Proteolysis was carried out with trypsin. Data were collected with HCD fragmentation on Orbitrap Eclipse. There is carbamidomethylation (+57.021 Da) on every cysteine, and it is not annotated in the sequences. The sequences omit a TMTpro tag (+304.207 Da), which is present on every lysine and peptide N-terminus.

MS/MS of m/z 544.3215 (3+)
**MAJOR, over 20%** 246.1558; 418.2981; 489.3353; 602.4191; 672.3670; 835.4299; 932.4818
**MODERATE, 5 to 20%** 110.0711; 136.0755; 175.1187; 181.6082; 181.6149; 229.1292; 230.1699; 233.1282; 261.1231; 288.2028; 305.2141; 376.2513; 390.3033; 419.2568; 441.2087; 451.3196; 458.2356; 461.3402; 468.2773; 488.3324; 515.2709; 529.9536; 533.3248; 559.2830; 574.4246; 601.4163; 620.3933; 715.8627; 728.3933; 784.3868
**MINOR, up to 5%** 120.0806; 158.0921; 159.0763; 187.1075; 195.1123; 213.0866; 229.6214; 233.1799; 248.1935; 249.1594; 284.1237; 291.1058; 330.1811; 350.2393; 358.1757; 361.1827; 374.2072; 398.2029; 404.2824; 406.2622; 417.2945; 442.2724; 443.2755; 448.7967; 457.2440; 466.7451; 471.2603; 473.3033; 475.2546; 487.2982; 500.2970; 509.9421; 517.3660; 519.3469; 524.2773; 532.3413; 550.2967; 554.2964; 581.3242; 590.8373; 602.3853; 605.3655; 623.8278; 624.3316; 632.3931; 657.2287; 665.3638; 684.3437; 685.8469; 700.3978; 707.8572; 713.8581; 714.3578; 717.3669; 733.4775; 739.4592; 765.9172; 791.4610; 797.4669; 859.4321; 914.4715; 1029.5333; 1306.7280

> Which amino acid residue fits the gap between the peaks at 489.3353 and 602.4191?
The spacing comes out at 113.0838. That corresponds to leucine or isoleucine (L/I), residue mass 113.0841.

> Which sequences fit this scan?
LALPPYLTPDAR
Probability: 0.99

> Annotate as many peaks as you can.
{"y1 +R": 175.12, "y2 +A": 246.16, "y3 +D": 361.18, "y4 +P": 458.24, "y4++": 229.62, "y5 +T": 559.28, "y6 +L": 672.37, "y7 +Y": 835.43, "y8 +P": 932.48, "y8++": 466.75, "y9 +P": 1029.53, "y9++": 515.27, "b1 +L": 418.30, "b2 +A": 489.34, "b3 +L": 602.42, "y1-NH3": 158.09, "y2-NH3": 229.13, "y4-NH3": 441.21, "y8-H2O": 914.47, "a1": 390.30, "a2": 461.34, "a3": 574.42, "PP internal": 195.11, "PD internal": 213.09, "PY-CO internal": 233.13, "PY internal": 261.12, "PDA internal": 284.12, "PPY internal": 358.18, "PYL internal": 374.21, "LPPY internal": 471.26, "PYLT internal": 475.25, "imm(Y)": 136.08, "intact tag": 305.21}

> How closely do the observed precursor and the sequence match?
Referenced to the computed m/z of 544.3211, the error is +0.7 ppm.

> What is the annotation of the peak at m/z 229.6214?
At m/z 229.6214: y4++, corresponding to the last 4 residues (PDAR), charge 2+.

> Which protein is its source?
Ribosomal protein S6 kinase beta-2 (RPS6KB2, Q9UBS0), residues 286 to 297.